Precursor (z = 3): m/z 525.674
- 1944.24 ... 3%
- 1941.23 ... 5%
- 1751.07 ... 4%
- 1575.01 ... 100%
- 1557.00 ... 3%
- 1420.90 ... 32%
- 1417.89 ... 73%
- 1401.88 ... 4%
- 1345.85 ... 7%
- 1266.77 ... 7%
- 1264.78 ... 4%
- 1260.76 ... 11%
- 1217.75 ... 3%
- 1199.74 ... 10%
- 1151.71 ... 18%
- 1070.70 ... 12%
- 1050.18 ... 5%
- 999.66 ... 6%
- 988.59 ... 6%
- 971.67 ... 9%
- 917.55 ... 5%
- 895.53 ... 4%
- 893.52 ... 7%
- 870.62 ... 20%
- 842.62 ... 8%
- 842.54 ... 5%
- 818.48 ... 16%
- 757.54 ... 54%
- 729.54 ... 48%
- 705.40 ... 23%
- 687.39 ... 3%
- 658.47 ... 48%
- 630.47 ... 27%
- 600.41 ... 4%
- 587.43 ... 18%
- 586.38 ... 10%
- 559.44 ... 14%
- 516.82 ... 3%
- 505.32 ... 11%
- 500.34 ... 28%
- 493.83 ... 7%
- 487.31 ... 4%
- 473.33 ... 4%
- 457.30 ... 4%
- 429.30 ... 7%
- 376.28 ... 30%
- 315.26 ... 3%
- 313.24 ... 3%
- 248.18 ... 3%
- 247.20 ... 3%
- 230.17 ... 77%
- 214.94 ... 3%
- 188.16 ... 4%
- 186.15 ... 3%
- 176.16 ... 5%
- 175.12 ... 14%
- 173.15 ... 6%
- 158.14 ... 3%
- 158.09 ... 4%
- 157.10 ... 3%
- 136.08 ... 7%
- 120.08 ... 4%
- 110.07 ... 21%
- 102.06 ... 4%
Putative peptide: (+229.16)-K(+229.16)AVIEAEK(+229.16) - confident, 99%
Molecular formula: C63[13C]12H130N13[15N]3O19
Theoretical neutral mass: 1574.0012 Da
Bonds covered: 7 of 7
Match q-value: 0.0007
From protein: Erlin-1 (ERLIN1, O75477)
Position in protein: 215-222
Protein's organism: Homo sapiens
Neutral mass: 1574.000 Da
What each peak is: 1575.01 is precursor, 230.17 is intact tag, 757.54 is b3, 658.47 is b2, 729.54 is a3, 376.28 is y1, 500.34 is b5 2+, 630.47 is a2, 705.40 is y4, 870.62 is b4, 587.43 is b1, 818.48 is y5, 559.44 is a1, 1070.70 is b6, 505.32 is y2, 1199.74 is b7, 971.67 is a5, 842.62 is a4, 999.66 is b5, 988.59 is y7, 917.55 is y6, 102.06 is immonium E, 487.31 is y2-H2O, 687.39 is y4-H2O

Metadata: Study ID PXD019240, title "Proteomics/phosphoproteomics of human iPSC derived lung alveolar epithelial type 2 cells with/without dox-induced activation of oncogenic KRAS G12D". The sample derives from Homo sapiens. Recorded for this sample: strain: iPSC line with NKX2-1 GFP and SFTPC tdTomato reporters; material: iPSC-derived alveolar epithelial type 2 cells; genotype: doxycycline-inducible KRAS G12D in AAVS1; extract: whole proteome; tmt mix: doxycycline vs vehicle. Protein cleavage by trypsin. Instrument used: Q Exactive HF-X. Charge deconvolution was applied to those fragments whose charge was readable.